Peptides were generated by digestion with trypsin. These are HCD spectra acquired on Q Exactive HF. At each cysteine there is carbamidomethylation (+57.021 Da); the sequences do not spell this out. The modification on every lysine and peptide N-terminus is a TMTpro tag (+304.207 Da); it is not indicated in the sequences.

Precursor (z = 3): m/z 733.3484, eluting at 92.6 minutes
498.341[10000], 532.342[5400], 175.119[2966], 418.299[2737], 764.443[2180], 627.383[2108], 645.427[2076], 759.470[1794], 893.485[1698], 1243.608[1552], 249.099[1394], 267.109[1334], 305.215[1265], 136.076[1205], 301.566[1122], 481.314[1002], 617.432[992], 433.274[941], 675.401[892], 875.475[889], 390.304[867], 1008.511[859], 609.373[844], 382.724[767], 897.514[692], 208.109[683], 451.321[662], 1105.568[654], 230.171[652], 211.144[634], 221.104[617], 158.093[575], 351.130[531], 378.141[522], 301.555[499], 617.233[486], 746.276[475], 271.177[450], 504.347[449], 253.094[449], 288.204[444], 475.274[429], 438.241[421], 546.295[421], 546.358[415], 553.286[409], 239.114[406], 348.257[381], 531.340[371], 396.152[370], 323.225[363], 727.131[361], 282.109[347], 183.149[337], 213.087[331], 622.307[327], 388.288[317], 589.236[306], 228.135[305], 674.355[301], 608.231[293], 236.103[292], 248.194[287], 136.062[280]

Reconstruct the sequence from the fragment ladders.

The precursor, m/z 733.3484 with charge state 3+, has neutral mass 2197.023 Da.

y series, C-terminal end first, starting from the mass of water plus a proton (19.018):
y1 175.119: +156.101 = R
y2 288.204: +113.085 = L/I
y4 498.341: +210.137 = a gap that could be L/I + P
y5 627.383: +129.042 = E
y6 764.443: +137.060 = H
y7 893.485: +129.042 = E
y8 1008.511: +115.026 = D
y9 1105.568: +97.057 = P
Interval from the last y ion to the full peptide (MH+): 1092.46 = an unassigned stretch

Starting from a proton (1.007), the b series reads from the N-terminus:
b1 418.299: +417.292 = L/I with the terminal +304.21
b2 532.342: +114.043 = N
b3 645.427: +113.085 = L/I
b4 759.470: +114.043 = N

The complement of y 1105.568 lies 334.00 from b 759.470: an unassigned stretch

Together the steps give LNLN{334.00}PDEHE{210.137}LR, with each open stretch written as its mass. L = Leu or Ile.

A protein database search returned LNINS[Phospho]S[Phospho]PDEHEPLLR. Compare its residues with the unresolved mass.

334.00 Da is S[Phospho]S[Phospho], whose residues add up to 333.997.
210.137 Da is PL, whose residues add up to 210.137.
Whole peptide: calculated 2197.014 Da, measured 2197.023.

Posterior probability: 99%
Fragment assignments:
| m/z | ion |
|---|---|
| 158.093 | y1-NH3 |
| 175.119 | y1 |
| 183.149 | int(PL-CO) |
| 211.144 | int(PL) |
| 213.087 | int(PD) |
| 228.135 | int(NI) |
| 239.114 | int(EH-CO) |
| 249.099 | int(EH-H2O) |
| 267.109 | int(EH) |
| 271.177 | y2-NH3 |
| 288.204 | y2 |
| 305.215 | cleaved tag |
| 378.141 | int(EHE-H2O) |
| 382.724 | y6²⁺ |
| 390.304 | a1 |
| 396.152 | int(EHE) |
| 418.299 | b1 |
| 438.241 | y7-H2O²⁺ |
| 481.314 | y4-NH3 |
| 498.341 | y4 |
| 504.347 | a2 |
| 532.342 | b2 |
| 553.286 | y9²⁺ |
| 608.231 | int(PDEHE) |
| 609.373 | y5-H2O |
| 617.432 | a3 |
| 627.383 | y5 |
| 645.427 | b3 |
| 759.470 | b4 |
| 764.443 | y6 |
| 875.475 | y7-H2O |
| 893.485 | y7 |
| 1008.511 | y8 |
| 1105.568 | y9 |